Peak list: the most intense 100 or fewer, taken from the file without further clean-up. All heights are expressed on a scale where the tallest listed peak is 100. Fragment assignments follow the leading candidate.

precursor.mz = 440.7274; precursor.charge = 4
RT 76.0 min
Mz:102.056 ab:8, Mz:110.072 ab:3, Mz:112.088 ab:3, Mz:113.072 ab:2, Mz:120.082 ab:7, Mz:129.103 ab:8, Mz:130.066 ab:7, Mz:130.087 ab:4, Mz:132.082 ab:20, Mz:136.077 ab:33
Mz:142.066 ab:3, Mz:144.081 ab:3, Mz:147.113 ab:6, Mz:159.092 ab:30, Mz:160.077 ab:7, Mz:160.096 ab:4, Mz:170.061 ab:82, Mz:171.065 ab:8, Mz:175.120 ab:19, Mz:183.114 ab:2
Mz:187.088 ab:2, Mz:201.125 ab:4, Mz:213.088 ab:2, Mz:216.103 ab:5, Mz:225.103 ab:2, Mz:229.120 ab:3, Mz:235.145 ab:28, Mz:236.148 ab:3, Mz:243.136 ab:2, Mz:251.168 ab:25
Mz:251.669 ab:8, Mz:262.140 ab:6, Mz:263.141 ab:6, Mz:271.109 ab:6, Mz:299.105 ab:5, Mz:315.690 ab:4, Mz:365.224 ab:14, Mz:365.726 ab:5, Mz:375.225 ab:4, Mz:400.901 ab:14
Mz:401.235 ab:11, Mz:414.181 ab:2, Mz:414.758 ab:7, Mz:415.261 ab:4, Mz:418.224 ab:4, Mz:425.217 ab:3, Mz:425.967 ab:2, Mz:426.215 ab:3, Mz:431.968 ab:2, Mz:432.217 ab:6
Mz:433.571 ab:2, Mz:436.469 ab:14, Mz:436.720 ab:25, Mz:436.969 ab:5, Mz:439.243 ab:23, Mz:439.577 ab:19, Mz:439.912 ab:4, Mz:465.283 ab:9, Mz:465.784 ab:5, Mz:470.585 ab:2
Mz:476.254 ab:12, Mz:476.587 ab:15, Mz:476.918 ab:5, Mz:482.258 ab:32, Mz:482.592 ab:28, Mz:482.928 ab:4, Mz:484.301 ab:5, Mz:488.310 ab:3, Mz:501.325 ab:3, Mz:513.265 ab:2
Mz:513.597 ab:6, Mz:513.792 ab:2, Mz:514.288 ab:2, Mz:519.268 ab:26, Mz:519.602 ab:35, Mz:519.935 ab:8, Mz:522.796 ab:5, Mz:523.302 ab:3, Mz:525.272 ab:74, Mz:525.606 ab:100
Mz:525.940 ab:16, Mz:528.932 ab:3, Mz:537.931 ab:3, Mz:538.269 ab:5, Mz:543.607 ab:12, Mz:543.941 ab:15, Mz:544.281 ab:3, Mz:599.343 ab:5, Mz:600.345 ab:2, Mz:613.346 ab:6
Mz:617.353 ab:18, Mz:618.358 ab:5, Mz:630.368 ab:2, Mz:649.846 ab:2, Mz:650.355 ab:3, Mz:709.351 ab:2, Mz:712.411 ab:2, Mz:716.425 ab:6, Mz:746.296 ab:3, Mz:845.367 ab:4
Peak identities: 175.120 is y1 | 501.325 is y4 | 251.168 is y4 2+ | 630.368 is y5 | 315.690 is y5 2+ | 365.224 is y6 2+ | 414.758 is y7 2+ | 465.283 is y8 2+ | 522.796 is y9 2+ | 400.901 is y10 3+ | 482.258 is y12 3+ | 525.272 is y13 3+ | 484.301 is y4-NH3 | 613.346 is y5-NH3 | 712.411 is y6-NH3 | 513.792 is y9-H2O 2+ | 649.846 is y11-NH3 2+ | 436.469 is prec-NH3 4+ | 102.056 is Imm-E | 112.088 is Imm-R-NH3 | 159.092 is Imm-W | 160.096 is Imm-W M+1 | 251.669 is y4 2+ M+1 | 365.726 is y6 2+ M+1 | 401.235 is y10 3+ M+1 | 415.261 is y7 2+ M+1 | 436.720 is prec-NH3 4+ M+1 | 436.969 is prec-NH3 4+ M+2 | 465.784 is y8 2+ M+1 | 482.592 is y12 3+ M+1 | 482.928 is y12 3+ M+2 | 523.302 is y9 2+ M+1 | 525.606 is y13 3+ M+1 | 525.940 is y13 3+ M+2
Putative peptide: WEEDRDTVVEGLRR [0.99]
Mods: none | Calculated mass: 1758.8649 Da | Cleavages seen: 10 of 13 | From protein: 1-acyl-sn-glycerol-3-phosphate acyltransferase gamma (AGPAT3, Q9NRZ7) | Protein positions: 148-161 | Observed mass: 1758.880 Da | Order not fixed by the main ion series: E3-D4, G11-R13

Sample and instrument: The sample under study is from Homo sapiens. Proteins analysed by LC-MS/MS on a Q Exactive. The sample: method: Q Exactive, LC-MS/MS. Cleavage enzyme: trypsin. Precursor fragmentation: HCD.